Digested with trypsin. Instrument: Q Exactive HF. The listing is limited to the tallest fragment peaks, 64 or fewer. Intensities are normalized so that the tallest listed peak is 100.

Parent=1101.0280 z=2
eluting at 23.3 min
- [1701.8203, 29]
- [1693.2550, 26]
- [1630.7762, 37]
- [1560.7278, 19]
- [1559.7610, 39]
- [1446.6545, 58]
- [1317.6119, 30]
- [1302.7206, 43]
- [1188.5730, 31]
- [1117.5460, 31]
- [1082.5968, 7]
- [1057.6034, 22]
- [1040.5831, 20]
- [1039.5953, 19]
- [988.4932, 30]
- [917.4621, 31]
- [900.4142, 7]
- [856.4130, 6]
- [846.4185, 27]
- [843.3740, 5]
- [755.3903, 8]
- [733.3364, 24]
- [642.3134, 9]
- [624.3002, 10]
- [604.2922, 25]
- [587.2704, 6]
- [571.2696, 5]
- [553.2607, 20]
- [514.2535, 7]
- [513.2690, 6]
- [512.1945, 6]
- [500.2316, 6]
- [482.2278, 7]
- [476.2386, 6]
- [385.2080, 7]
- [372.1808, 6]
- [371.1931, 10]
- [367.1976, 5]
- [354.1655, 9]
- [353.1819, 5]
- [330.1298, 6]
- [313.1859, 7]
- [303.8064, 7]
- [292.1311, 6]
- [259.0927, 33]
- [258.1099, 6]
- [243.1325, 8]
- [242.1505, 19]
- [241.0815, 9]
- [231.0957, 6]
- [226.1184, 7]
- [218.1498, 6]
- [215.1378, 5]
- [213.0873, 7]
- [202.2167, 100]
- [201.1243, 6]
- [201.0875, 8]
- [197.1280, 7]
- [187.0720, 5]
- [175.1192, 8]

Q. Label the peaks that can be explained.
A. 218.1498 is y2; 476.2386 is y4; 604.2922 is y5; 733.3364 is y6; 846.4185 is y7; 917.4621 is y8; 988.4932 is y9; 1117.5460 is y10; 1188.5730 is y11; 1317.6119 is y12; 1446.6545 is y13; 1559.7610 is y14; 1630.7762 is y15; 1701.8203 is y16; 259.0927 is b2; 372.1808 is b3; 500.2316 is b4; 571.2696 is b5; 642.3134 is b6; 755.3903 is b7; 201.1243 is y2-NH3; 587.2704 is y5-NH3; 900.4142 is y8-NH3; 241.0815 is b2-H2O; 354.1655 is b3-H2O; 482.2278 is b4-H2O; 553.2607 is b5-H2O; 624.3002 is b6-H2O; 231.0957 is a2; 201.0875 is int. EA; 215.1378 is int. EL-CO; 242.1505 is int. LQ; 243.1325 is int. EL; 258.1099 is int. EQ; 313.1859 is int. LQA; 330.1298 is int. EEA; 353.1819 is int. ELQ-H2O; 371.1931 is int. ELQ; 385.2080 is int. AALE

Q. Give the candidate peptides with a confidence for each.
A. {"EELQAALEEAEAALEQEEAK": 0.99}

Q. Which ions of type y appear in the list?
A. y2, y4, y5, y6, y7, y8, y9, y10, y11, y12, y13, y14, y15 and y16.

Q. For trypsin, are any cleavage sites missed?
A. Missed cleavages: none.

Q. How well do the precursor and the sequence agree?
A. The calculated m/z comes out at 1101.0264, for an error of +1.4 ppm.

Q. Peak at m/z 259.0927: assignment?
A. m/z 259.0927 is labelled b2, which refers to the first 2 residues (EE), charge 1+.